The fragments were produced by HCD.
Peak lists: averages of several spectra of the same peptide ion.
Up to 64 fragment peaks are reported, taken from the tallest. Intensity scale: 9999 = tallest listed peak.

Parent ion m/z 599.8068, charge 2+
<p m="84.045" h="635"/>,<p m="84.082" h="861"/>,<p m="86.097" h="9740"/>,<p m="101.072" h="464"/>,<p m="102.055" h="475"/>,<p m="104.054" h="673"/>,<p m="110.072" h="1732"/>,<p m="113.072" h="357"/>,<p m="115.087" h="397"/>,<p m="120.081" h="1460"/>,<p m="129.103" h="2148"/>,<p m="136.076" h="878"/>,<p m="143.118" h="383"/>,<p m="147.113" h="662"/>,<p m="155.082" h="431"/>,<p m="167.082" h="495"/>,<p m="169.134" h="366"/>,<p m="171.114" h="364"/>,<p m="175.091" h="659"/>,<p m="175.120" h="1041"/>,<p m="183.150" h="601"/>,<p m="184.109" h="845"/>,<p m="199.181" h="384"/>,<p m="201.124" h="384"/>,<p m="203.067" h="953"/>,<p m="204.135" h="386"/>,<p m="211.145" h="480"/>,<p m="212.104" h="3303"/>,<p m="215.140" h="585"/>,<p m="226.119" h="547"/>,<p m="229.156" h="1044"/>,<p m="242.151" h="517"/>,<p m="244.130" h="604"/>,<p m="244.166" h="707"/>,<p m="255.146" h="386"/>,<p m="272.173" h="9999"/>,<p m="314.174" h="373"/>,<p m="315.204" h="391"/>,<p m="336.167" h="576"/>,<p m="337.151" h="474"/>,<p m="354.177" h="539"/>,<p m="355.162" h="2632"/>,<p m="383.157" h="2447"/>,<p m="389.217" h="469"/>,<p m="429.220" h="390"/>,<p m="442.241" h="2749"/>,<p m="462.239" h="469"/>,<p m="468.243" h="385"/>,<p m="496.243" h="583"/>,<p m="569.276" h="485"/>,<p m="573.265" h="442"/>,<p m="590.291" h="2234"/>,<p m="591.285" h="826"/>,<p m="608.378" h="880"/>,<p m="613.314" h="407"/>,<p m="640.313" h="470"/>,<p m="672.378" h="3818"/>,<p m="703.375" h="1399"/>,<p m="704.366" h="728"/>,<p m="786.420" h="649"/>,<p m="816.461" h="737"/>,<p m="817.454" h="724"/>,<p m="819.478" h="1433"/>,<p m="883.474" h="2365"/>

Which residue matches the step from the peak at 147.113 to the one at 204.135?
Here the gap is 57.022, a match for glycine (G) with its residue mass of 57.021.

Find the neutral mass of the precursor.
M = (m/z − 1.00728) × 2 = 1197.599 Da.

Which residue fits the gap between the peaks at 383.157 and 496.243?
A difference of 113.086 is observed; it matches leucine or isoleucine (L/I), residue mass 113.084.

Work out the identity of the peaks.
147.11 y1; 204.14 y2; 389.22 y4; 590.29 y6; 703.38 y7; 816.46 y8; 383.16 b4; 496.24 b5; 129.10 y1-H2O; 573.27 y6-NH3; 84.05 a1; 355.16 a4; 468.24 a5; 84.08 imm(K-NH3); 86.10 imm(L/I); 101.07 imm(Q); 591.29 y6 13C; 817.45 y8 13C

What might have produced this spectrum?
Q[-17.0265]N[+0.9840]GVLISNGQGK (confidence 0.99)